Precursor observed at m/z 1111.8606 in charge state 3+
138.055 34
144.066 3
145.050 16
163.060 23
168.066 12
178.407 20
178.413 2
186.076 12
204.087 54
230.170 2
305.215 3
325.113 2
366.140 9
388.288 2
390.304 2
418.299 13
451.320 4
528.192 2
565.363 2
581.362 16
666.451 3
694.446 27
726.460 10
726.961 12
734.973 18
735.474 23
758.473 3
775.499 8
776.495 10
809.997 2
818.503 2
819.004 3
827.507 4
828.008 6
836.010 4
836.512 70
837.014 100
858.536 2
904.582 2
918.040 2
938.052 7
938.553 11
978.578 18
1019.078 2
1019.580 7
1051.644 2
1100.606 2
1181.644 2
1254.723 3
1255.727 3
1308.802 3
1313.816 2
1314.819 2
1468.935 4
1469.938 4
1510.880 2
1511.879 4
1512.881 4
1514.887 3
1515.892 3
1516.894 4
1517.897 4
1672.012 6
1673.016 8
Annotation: Y1++ isotope at 837.014, Y1++ at 836.512, oxonium HexNAc at 204.087, oxonium HexNAc fragment at 138.055, b3+ at 694.446, Y0++ isotope at 735.474, Y0++ at 734.973, b2+ at 581.362, b1+ at 418.299, oxonium HexNAc-2H2O at 168.066, oxonium HexNAc-H2O at 186.076, Y2++ isotope at 938.553, oxonium HexHexNAc at 366.140, y4+ at 775.499, Y1+ isotope at 1673.016, Y2++ at 938.052, Y1+ at 1672.012, Y0+ isotope at 1469.938, y1+ at 451.320, Y0+ at 1468.935, tag ion at 305.215, oxonium HexNAc fragment at 144.066, a3+ at 666.451, y4-NH3+ at 758.473, Y3++ at 1019.078, a1+ at 390.304, oxonium Hex2HexNAc at 528.192, b5+ at 904.582, y6+ at 1051.644, y2+ at 565.363
Possible sequences:
  [+304.2071]-IYIPLN[+1864.6342]K[+304.2071], probability 90%
Modifications: a TMTpro tag on the N-terminus, an N-glycan of composition HexNAc2Hex9 on N6 and a TMTpro tag on K7; Molecular formula: C128[13C]14H235N13[15N]4O71; Mass error: -1.6 ppm; Explained intensity: 71%; Bonds covered: 5 of 6; Protein's organism: Homo sapiens; Precursor neutral mass: 3332.560 Da; Residues whose order the peaks leave open: P4-L5

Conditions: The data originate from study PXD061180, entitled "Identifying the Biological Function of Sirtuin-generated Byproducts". Sampled organism(s): Homo sapiens. Sample conditions: strain: HCT116; material: cell lysate; extract: soluble fraction after 48-58 °C heat gradient; multiplexed treatments: water control, O-acetyl-ADP-ribose, ADP-ribose, nicotinamide, NAD, AMP (1 mM each). Peptides were generated by digestion with trypsin. Acquired on Orbitrap Fusion Lumos with HCD.